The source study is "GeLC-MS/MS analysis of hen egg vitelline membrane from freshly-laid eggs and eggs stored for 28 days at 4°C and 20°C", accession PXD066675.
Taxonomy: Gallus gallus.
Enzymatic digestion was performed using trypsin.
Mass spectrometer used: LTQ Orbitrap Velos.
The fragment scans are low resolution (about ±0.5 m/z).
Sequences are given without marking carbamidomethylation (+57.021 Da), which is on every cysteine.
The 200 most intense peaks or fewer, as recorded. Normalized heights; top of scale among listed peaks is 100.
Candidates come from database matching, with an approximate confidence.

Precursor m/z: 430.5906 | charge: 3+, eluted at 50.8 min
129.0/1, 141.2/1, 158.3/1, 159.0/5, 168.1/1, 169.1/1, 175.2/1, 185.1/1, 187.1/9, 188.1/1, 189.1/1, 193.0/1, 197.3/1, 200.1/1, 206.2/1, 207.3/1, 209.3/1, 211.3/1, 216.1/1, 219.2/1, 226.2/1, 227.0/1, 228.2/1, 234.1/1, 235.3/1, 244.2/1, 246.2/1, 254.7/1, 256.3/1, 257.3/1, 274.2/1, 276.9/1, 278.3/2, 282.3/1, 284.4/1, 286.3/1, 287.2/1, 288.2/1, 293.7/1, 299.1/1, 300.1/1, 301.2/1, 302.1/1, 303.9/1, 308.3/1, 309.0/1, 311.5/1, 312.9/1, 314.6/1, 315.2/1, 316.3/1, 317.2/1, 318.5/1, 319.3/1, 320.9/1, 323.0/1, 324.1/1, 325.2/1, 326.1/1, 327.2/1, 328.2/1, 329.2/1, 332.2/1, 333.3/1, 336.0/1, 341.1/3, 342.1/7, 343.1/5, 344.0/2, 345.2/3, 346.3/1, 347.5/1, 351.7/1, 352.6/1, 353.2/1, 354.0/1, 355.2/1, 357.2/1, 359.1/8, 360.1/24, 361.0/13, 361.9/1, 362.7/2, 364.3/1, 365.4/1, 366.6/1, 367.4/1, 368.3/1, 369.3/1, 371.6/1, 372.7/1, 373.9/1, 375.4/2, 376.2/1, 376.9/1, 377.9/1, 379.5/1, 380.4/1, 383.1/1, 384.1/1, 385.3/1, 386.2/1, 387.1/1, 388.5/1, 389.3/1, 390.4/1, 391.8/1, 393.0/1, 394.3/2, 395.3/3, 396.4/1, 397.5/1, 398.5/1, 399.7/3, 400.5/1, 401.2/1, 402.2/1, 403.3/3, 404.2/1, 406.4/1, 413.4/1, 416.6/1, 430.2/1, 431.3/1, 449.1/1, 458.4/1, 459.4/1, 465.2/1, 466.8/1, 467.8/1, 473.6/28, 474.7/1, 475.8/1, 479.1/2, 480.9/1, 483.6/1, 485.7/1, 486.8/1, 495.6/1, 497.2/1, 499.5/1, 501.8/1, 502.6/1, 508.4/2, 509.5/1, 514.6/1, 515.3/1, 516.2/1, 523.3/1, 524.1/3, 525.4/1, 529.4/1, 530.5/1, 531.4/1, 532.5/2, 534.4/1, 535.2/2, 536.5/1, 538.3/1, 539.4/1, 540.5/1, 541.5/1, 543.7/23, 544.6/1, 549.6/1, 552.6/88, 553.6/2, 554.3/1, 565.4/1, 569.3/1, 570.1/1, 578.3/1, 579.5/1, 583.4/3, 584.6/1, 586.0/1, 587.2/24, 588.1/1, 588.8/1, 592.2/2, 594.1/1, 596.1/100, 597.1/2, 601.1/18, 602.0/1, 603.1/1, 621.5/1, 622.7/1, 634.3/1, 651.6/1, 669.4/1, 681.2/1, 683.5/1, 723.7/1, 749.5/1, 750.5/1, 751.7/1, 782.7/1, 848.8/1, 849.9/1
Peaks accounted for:
m/z 508.4: y_4
m/z 473.6: y_8++
m/z 524.1: y_9++ +T
m/z 552.6: y_10++ +G
m/z 596.1: y_11++ +S
m/z 187.1: b_2 +VS
m/z 345.2: b_4 +GT
m/z 403.3: y_3-H2O
m/z 159.0: a_2
m/z 543.7: y_10-H2O++ or y_10-NH3++
m/z 587.2: y_11-H2O++ or y_11-NH3++
m/z 509.5: y_4 isotope
Leading candidate: VSGTPVKLSFVR - 0.99
PTMs: none
Monoisotopic mass: 1288.7503 Da
Stretches of unproven order: P5-L8, S9-R12